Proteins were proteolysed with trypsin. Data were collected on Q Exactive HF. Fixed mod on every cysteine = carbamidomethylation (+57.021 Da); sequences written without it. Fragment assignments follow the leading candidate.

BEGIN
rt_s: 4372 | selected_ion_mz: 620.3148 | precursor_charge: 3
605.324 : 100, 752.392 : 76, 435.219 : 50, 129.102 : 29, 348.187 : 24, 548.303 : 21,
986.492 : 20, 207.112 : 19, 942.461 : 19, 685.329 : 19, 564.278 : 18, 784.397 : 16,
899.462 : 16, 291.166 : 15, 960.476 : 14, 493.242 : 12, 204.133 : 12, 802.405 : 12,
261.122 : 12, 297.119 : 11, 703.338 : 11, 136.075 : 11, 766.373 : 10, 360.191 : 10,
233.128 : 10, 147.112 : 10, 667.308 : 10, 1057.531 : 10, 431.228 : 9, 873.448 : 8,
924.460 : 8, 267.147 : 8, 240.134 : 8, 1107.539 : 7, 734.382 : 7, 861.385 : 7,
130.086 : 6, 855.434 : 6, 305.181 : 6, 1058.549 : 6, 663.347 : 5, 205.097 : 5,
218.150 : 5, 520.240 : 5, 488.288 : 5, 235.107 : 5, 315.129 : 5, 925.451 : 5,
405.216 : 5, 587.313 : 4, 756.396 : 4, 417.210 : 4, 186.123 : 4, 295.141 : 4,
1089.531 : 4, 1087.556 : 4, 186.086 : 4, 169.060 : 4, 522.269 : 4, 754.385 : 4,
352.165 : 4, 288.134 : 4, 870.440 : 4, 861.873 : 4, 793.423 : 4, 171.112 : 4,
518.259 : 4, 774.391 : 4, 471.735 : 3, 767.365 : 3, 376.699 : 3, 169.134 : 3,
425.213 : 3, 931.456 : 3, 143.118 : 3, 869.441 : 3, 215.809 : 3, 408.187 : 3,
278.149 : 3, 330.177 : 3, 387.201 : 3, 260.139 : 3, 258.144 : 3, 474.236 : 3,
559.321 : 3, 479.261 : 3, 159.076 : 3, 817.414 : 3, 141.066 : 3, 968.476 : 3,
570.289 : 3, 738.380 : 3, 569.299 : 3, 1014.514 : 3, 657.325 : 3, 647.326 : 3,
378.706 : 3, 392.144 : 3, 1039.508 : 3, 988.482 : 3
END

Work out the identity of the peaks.
147.112 y1 +K, 204.133 y2 +G, 291.166 y3 +S, 348.187 y4 +G, 435.219 y5 +S, 548.303 y6 +L, 605.324 y7 +G, 752.392 y8 +F, 376.699 y8^2+, 899.462 y9 +F, 986.492 y10 +S, 1057.531 y11 +A, 315.129 b3 +EGQ, 703.338 b6 +KPY, 802.405 b7 +V, 873.448 b8 +A, 960.476 b9 +S, 1107.539 b10 +F, 129.102 y1-18, 130.086 y1-17, 186.123 y2-18, 330.177 y4-18, 417.210 y5-18, 587.313 y7-18, 734.382 y8-18, 968.476 y10-18, 570.289 y12-17^2+, 169.060 b2-18, 297.119 b3-18, 425.213 b4-18, 522.269 b5-18, 685.329 b6-18, 784.397 b7-18, 855.434 b8-18, 942.461 b9-18, 471.735 b9-18^2+, 1089.531 b10-18, 159.076 a2, 143.118 internal VA-28, 171.112 internal VA, 186.086 internal GQ, 205.097 internal FG, 207.112 internal SF-28, 233.128 internal PY-28, 235.107 internal SF, 240.134 internal VAS-18, 258.144 internal VAS, 261.122 internal PY, 267.147 internal FF-28, 295.141 internal FF, 352.165 internal FFG, 360.191 internal PYV, 431.228 internal PYVA, 488.288 internal KPYV, 518.259 internal PYVAS, 136.075 immonium Y

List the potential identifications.
EGQKPYVASFFGLSGSGK 0.99

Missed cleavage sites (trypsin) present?
Missed cleavages: none.

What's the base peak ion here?
m/z 605.324 = y7; the last 7 residues (GLSGSGK), charge 1+.

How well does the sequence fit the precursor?
theoretical_mz=620.3160; error=-1.9 ppm.